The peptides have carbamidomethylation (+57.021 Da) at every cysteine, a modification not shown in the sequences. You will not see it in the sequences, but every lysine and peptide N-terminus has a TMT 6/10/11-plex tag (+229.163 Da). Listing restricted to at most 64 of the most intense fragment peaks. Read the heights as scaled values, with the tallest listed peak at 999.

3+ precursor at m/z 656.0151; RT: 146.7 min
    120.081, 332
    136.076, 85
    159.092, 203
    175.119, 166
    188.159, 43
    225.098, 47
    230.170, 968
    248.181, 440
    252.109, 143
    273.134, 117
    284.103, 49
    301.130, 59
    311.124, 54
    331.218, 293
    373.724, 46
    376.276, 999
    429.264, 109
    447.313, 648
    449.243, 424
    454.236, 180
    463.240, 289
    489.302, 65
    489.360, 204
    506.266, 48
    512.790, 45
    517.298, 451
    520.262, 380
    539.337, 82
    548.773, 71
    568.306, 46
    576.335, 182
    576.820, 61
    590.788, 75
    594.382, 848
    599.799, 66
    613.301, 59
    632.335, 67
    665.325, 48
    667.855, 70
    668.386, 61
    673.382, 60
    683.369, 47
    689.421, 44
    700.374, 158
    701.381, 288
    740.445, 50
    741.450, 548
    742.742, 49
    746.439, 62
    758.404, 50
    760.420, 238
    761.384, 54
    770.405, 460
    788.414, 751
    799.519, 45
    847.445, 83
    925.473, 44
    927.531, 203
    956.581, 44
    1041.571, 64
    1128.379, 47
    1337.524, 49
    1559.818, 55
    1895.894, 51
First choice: TWPSSHNWFFAK (99%)
Modified residues: only the fixed ones
Chemical formula: C90[13C]8H134N20[15N]2O21
Error: -3.5 ppm
Matched intensity: 72%
Protein match: Protein CREG1 (CREG1, O75629)
Position in protein: 180-191
Observed mass: 1965.023 Da
Marked peaks: y1 = 376.28 | y2 = 447.31 | y3 = 594.38 | y4 = 741.45 | y5 = 927.53 | y6 = 1041.57 | b1 = 331.22 | b2 = 517.30 | b4 = 701.38 | b5 = 788.41 | b6 = 925.47 | b6^2+ = 463.24 | b7^2+ = 520.26 | b8^2+ = 613.30 | b4-H2O = 683.37 | b5-H2O = 770.41 | b6-H2O^2+ = 454.24 | a2 = 489.30 | a5 = 760.42 | internal SH = 225.10 | internal HN = 252.11 | internal NW-CO = 273.13 | internal NW = 301.13 | immonium F = 120.08 | immonium W = 159.09 | whole tag = 230.17

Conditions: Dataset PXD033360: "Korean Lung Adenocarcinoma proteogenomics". Organism: Homo sapiens. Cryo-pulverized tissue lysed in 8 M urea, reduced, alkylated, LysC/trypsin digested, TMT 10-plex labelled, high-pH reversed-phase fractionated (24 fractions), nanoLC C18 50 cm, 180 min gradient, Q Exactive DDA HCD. Enzyme used for proteolysis: trypsin. The spectra come from Q Exactive, and fragmentation was by HCD.